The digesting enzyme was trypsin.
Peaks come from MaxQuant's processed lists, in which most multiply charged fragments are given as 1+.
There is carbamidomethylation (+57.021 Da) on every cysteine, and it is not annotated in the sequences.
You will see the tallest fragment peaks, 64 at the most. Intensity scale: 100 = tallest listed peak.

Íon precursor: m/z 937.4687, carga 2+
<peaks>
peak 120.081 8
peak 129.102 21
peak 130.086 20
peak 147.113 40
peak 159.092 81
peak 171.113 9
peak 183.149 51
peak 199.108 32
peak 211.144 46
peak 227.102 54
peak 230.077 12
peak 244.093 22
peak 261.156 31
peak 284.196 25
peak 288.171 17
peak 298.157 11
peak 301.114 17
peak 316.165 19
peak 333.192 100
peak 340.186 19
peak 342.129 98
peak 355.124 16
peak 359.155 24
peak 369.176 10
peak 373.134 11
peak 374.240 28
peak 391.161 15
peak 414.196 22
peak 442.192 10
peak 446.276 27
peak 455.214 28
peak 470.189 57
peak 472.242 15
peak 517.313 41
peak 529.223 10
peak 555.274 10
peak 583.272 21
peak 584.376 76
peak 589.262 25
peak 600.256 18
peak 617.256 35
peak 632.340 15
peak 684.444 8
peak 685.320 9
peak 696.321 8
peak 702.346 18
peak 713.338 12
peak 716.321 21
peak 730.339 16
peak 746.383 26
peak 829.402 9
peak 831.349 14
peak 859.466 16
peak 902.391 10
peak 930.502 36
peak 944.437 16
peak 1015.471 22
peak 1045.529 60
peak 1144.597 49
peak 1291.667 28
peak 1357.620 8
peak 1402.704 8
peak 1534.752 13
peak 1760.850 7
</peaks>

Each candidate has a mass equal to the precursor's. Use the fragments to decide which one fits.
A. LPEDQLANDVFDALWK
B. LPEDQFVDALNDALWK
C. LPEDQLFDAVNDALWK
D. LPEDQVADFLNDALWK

B - LPEDQFVDALNDALWK. Count of matched b and y ions: 13 for A, 22 for B, 14 for C and 16 for D.

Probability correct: 0.99
Matched peaks: 120.081 -> immonium F | 129.102 -> y1-H2O | 130.086 -> y1-NH3 | 147.113 -> y1 | 159.092 -> immonium W | 183.149 -> a2 | 199.108 -> internal PE-CO | 211.144 -> b2 | 227.102 -> internal PE | 230.077 -> internal ND | 244.093 -> internal DQ | 301.114 -> internal NDA | 316.165 -> y2-NH3 | 333.192 -> y2 | 340.186 -> b3 | 342.129 -> internal PED | 355.124 -> internal EDQ-H2O | 373.134 -> internal EDQ | 391.161 -> internal DQF | 414.196 -> internal DALN | 446.276 -> y3 | 455.214 -> b4 | 470.189 -> internal PEDQ | 517.313 -> y4 | 555.274 -> a5 | 583.272 -> b5 | 617.256 -> internal PEDQF | 632.340 -> y5 | 702.346 -> a6 | 716.321 -> internal PEDQFV | 730.339 -> b6 | 746.383 -> y6 | 829.402 -> b7 | 859.466 -> y7 | 930.502 -> y8 | 944.437 -> b8 | 1015.471 -> b9 | 1045.529 -> y9 | 1144.597 -> y10 | 1291.667 -> y11 | 1357.620 -> b12 | 1402.704 -> y12-NH3 | 1534.752 -> y13 | 1760.850 -> y15